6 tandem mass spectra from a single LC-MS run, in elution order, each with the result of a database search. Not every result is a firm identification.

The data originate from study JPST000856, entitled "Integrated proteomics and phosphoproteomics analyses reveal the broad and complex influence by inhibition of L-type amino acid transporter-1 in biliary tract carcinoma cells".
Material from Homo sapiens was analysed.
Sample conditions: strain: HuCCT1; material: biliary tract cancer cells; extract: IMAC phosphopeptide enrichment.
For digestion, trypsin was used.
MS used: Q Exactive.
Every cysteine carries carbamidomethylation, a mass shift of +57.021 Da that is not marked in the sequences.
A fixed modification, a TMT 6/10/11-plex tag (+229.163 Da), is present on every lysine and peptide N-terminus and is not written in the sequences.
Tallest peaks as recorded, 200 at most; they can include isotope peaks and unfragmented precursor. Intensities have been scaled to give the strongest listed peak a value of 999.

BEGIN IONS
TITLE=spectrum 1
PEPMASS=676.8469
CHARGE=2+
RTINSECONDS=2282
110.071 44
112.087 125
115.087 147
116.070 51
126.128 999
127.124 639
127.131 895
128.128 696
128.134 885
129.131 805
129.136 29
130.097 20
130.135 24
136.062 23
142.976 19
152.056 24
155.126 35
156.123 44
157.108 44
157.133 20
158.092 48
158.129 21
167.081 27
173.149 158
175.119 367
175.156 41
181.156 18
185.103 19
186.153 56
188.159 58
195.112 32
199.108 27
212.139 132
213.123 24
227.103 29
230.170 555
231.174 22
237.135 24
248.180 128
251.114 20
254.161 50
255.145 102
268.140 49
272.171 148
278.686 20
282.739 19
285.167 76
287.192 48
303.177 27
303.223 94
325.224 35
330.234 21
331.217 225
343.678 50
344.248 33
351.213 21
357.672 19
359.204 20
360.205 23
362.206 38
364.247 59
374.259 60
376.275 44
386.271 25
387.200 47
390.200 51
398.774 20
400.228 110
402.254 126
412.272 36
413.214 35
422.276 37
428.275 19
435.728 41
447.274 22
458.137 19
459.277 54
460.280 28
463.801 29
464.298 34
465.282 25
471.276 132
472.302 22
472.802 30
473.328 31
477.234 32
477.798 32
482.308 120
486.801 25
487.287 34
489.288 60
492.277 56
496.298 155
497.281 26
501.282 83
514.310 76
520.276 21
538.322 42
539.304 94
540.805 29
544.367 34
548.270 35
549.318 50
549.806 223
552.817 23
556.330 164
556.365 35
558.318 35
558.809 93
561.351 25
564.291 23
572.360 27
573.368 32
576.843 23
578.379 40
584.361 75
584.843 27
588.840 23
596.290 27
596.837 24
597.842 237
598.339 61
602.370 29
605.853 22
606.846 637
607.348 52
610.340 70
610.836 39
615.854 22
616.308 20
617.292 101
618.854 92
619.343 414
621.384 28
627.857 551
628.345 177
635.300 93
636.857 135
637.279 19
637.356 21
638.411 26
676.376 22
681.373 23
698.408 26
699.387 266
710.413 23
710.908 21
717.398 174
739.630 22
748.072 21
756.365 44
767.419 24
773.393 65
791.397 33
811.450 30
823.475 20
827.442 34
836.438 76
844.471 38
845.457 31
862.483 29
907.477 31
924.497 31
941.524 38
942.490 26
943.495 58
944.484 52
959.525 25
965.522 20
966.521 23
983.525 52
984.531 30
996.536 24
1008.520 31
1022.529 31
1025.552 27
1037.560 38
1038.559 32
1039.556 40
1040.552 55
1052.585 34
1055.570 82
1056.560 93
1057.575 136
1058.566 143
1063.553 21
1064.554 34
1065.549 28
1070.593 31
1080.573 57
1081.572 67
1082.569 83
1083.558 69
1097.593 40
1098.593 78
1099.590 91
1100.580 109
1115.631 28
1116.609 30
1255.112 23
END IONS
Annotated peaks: 175.12 [y1 +R], 331.22 [b1 +T], 402.25 [b2 +A], 459.28 [b3 +G], 556.33 [b4 +P], 157.11 [y1-H2O], 158.09 [y1-NH3], 699.39 [y6-H3PO4], 538.32 [b4-H2O], 924.50 [b8-H3PO4], 540.81 [b9-H3PO4++], 303.22 [a1], 374.26 [a2], 627.86 [prec-H3PO4++], 112.09 [immonium R-NH3], 230.17 [tag ion], 126.13 [reporter ion], 127.12 [reporter ion], 127.13 [reporter ion], 128.13 [reporter ion], 128.13 [reporter ion], 129.13 [reporter ion], 129.14 [reporter ion], 130.14 [reporter ion], 231.17 [tag ion isotope], 460.28 [b3 isotope]
Likeliest peptide: TAGPELGS(ph)RR - 0.40 or another sequence or form - 0.60

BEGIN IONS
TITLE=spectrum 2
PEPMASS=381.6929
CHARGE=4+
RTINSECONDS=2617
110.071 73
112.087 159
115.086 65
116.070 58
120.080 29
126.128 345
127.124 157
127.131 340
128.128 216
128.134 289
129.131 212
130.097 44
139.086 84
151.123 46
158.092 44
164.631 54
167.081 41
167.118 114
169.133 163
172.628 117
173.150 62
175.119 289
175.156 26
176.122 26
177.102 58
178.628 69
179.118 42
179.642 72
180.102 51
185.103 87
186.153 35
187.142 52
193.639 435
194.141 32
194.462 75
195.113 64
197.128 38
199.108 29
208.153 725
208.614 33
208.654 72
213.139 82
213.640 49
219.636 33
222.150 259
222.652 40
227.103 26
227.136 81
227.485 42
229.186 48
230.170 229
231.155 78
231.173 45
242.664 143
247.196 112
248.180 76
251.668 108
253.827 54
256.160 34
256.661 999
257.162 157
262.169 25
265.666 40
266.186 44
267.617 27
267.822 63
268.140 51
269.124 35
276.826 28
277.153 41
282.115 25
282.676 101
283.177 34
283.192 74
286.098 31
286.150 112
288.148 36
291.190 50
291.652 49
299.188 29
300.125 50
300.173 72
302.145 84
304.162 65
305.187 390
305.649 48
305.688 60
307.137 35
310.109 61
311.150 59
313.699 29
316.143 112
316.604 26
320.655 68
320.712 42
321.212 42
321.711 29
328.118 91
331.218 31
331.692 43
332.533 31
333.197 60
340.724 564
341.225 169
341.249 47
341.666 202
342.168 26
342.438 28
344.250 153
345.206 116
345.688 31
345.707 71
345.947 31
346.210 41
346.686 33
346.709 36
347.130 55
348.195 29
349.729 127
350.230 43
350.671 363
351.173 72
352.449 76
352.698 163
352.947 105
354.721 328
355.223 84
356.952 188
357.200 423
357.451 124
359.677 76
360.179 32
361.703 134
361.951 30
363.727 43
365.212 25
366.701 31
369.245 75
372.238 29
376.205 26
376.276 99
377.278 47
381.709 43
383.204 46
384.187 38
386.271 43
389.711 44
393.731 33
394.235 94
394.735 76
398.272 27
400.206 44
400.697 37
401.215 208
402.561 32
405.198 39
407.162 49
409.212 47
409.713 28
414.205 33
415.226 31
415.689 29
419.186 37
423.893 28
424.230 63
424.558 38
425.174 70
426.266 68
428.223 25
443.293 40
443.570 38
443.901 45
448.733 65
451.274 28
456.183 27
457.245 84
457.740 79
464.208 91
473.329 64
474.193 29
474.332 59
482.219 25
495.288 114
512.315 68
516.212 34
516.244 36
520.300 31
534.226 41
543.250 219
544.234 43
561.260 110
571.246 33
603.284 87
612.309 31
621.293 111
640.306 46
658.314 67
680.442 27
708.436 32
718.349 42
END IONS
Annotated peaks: no assignments
Likeliest peptide: none found

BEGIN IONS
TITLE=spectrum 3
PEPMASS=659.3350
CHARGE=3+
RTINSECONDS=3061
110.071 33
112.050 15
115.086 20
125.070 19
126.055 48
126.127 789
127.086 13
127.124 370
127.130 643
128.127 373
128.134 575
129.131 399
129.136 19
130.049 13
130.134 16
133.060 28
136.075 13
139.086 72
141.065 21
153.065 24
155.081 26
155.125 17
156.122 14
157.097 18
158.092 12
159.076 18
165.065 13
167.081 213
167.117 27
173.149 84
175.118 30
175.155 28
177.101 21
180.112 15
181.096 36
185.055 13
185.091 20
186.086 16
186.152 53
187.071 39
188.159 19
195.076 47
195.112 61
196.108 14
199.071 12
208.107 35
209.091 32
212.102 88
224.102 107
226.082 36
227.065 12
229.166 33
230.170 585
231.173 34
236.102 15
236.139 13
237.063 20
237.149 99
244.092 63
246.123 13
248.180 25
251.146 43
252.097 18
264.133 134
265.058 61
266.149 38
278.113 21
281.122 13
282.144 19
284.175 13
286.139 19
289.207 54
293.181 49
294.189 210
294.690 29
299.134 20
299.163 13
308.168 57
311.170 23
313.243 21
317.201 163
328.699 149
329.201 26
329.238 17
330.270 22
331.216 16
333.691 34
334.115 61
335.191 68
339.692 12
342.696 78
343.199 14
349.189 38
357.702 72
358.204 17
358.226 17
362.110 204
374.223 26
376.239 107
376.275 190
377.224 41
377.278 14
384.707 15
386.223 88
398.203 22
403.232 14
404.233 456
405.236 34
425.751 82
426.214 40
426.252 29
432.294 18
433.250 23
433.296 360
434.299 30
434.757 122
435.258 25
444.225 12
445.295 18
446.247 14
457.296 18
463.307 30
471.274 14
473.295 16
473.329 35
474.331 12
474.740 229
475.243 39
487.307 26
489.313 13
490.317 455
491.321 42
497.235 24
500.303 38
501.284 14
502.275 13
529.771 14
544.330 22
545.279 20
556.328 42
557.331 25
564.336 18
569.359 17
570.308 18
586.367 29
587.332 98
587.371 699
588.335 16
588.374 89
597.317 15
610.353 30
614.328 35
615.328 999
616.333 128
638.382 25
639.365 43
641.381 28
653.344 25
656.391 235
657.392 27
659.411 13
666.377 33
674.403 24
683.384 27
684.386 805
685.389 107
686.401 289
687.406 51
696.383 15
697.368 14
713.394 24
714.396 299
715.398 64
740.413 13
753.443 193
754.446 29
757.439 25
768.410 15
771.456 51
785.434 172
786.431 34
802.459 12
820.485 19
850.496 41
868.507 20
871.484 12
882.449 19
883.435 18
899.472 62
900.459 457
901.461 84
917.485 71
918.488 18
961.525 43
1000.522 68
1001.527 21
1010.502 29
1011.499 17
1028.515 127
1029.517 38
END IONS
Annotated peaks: 376.28 [y1 +K], 433.30 [y2 +G], 490.32 [y3 +G], 587.37 [y4 +P], 294.19 [y4++], 426.21 [y6++ +PS(ph)], 474.74 [y7++ +P], 317.20 [b1 +S], 404.23 [b2 +S], 501.28 [b3 +P], 615.33 [b4 +N], 714.40 [b5 +V], 785.43 [b6 +A], 899.47 [b7 +N], 237.15 [y3-NH3++], 569.36 [y4-H2O], 656.39 [y5-H3PO4], 328.70 [y5-H3PO4++], 753.44 [y6-H3PO4], 377.22 [y6-H3PO4++], 850.50 [y7-H3PO4], 425.75 [y7-H3PO4++], 386.22 [b2-H2O], 597.32 [b4-H2O], 696.38 [b5-H2O], 697.37 [b5-NH3], 768.41 [b6-NH3], 882.45 [b7-NH3], 1010.50 [b8-NH3], 289.21 [a1], 376.24 [a2], 473.30 [a3], 587.33 [a4], 686.40 [a5], 757.44 [a6], 871.48 [a7], 127.09 [PG-CO internal], 155.08 [PG internal], 157.10 [SP-CO internal], 158.09 [AN-CO internal], 167.08 [SP-H2O internal], 167.12 [PP-CO internal], 185.09 [SP internal], 186.09 [AN internal], 195.11 [PP internal], 212.10 [PN internal], 237.06 [PS(ph)-CO internal], 265.06 [PS(ph) internal], 281.12 [SPN-H2O internal], 299.13 [SPN internal], 311.17 [PNV internal], 362.11 [PPS(ph) internal], 398.20 [SPNV internal], 230.17 [tag ion], 126.13 [reporter ion], 127.12 [reporter ion], 127.13 [reporter ion], 128.13 [reporter ion], 128.13 [reporter ion], 129.13 [reporter ion], 129.14 [reporter ion], 130.13 [reporter ion], 231.17 [tag ion isotope], 294.69 [y4++ isotope], 329.20 [y5-H3PO4++ isotope], 377.28 [y1 isotope], 405.24 [b2 isotope], 426.25 [y7-H3PO4++ isotope], 434.30 [y2 isotope], 475.24 [y7++ isotope], 491.32 [y3 isotope], 588.34 [a4 isotope], 588.37 [y4 isotope], 616.33 [b4 isotope], 657.39 [y5-H3PO4 isotope], 687.41 [a5 isotope], 715.40 [b5 isotope], 754.45 [y6-H3PO4 isotope], 786.43 [b6 isotope], 1011.50 [b8-NH3 isotope]
Likeliest peptide: SSPNVANQPPS(ph)PGGK isolated at M+1 - 0.90

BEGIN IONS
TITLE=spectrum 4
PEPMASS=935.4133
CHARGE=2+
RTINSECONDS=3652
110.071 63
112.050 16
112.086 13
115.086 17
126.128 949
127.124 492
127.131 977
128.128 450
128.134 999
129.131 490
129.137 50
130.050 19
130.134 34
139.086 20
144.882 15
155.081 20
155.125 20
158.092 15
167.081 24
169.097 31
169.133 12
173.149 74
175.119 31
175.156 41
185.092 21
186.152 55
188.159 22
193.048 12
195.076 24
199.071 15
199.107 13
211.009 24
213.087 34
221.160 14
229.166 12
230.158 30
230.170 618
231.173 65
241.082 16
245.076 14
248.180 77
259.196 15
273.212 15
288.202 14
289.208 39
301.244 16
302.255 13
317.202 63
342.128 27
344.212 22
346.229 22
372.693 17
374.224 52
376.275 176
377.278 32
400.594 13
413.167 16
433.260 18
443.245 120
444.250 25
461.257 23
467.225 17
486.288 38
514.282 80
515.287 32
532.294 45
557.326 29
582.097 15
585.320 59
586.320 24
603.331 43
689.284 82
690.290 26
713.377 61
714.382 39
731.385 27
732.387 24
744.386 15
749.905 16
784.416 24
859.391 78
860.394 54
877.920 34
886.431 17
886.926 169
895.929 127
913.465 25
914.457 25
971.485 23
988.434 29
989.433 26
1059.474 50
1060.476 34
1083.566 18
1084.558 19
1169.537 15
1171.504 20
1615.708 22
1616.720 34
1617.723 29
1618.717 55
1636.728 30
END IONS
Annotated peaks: 175.12 [y1 +R], 317.20 [b1 +S], 461.26 [b3 +SG], 532.29 [b4 +A], 603.33 [b5 +A], 158.09 [y1-NH3], 1169.54 [y9-H3PO4], 514.28 [b4-H2O], 585.32 [b5-H2O], 289.21 [a1], 433.26 [a3], 886.43 [prec-H3PO4++], 112.09 [immonium R-NH3], 230.17 [tag ion], 126.13 [reporter ion], 127.12 [reporter ion], 127.13 [reporter ion], 128.13 [reporter ion], 128.13 [reporter ion], 129.13 [reporter ion], 129.14 [reporter ion], 130.13 [reporter ion], 231.17 [tag ion isotope], 515.29 [b4-H2O isotope], 586.32 [b5-H2O isotope]
Likeliest peptide: SSGAAPT(ph)Y(ph)FRPNGR - 0.70 or another sequence or form - 0.30

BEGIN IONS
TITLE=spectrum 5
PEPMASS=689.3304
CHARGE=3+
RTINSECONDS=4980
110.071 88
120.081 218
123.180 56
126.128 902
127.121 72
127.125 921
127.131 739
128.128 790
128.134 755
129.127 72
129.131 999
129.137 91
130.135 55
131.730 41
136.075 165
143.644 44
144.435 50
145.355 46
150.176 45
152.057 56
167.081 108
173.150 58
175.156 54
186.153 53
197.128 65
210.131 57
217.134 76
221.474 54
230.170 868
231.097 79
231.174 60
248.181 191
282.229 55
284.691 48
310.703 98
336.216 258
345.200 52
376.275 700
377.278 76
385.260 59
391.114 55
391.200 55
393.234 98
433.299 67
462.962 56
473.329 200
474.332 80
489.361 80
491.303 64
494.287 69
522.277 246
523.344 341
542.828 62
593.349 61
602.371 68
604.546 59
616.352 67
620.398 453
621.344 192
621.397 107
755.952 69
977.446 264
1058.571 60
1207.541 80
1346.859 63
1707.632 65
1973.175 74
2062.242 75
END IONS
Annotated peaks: 376.28 [y1 +K], 473.33 [y2 +P], 620.40 [y3 +F], 310.70 [y3++], 393.23 [b1 +Y], 522.28 [b2 +E], 494.29 [a2], 120.08 [immonium F], 136.08 [immonium Y], 230.17 [tag ion], 126.13 [reporter ion], 127.12 [reporter ion], 127.13 [reporter ion], 127.13 [reporter ion], 128.13 [reporter ion], 128.13 [reporter ion], 129.13 [reporter ion], 129.13 [reporter ion], 129.14 [reporter ion], 130.14 [reporter ion], 231.17 [tag ion isotope], 377.28 [y1 isotope], 474.33 [y2 isotope], 621.40 [y3 isotope]
Likeliest peptide: YEMY(ph)RRS(ph)AFPK - 0.35 or another sequence or form - 0.65

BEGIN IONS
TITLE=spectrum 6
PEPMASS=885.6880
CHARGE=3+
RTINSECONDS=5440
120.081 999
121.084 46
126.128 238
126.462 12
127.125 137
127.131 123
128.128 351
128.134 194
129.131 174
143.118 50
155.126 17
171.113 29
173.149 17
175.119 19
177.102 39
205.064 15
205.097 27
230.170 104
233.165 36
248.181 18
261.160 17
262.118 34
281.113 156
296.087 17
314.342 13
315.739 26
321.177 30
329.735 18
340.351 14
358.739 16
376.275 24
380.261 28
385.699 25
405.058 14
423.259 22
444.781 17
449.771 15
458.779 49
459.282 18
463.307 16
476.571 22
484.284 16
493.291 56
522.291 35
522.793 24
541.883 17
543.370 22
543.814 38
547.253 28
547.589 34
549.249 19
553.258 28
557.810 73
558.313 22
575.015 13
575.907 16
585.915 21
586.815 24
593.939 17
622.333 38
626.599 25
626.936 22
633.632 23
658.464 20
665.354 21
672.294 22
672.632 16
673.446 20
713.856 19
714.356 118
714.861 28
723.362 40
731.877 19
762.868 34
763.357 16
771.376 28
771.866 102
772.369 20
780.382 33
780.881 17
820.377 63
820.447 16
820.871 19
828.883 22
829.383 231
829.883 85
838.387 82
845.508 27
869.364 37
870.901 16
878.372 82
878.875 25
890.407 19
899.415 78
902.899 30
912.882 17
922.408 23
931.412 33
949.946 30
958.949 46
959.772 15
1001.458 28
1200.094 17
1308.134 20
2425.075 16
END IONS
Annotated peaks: no assignments
Likeliest peptide: none found